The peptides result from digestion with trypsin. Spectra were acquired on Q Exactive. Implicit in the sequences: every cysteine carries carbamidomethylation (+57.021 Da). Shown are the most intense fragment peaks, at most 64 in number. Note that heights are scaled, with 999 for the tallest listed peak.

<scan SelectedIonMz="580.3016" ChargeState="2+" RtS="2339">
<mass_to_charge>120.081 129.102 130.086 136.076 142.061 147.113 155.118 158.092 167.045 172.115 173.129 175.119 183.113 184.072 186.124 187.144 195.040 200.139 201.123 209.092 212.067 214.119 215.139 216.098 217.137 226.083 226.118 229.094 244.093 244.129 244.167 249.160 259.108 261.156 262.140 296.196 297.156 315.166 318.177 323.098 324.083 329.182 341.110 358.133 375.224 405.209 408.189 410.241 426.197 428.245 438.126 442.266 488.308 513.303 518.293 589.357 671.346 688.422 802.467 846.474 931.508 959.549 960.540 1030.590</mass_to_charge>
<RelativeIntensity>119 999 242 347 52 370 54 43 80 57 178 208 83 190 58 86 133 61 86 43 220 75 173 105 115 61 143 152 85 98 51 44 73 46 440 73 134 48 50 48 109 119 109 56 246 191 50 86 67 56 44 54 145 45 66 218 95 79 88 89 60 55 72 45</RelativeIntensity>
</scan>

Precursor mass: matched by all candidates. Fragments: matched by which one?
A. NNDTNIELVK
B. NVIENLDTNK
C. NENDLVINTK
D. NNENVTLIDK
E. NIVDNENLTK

Option: D; peptide: NNENVTLIDK. Matching b and y ions: 4 for A, 3 for B, 4 for C, 10 for D and 1 for E.

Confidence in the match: 99%
Identified fragments: y1-H2O+ at 129.102 | y1-NH3+ at 130.086 | y1+ at 147.113 | b2-NH3+ at 212.067 | b2+ at 229.094 | y2-H2O+ at 244.129 | y2+ at 262.140 | int NVT-H2O at 297.156 | int NVT at 315.166 | b3-NH3+ at 341.110 | b3+ at 358.133 | y3+ at 375.224 | y4+ at 488.308 | y5+ at 589.357 | y6+ at 688.422 | y7+ at 802.467 | y8+ at 931.508
Looks chimeric with: KAITNLISGNK, 2+, precursor 579.85. Ions: b2+ at 200.139 | y2+ at 261.156 | y3+ at 318.177 | y4+ at 405.209 | y5+ at 518.293 | y9+ at 959.549 | y10+ at 1030.590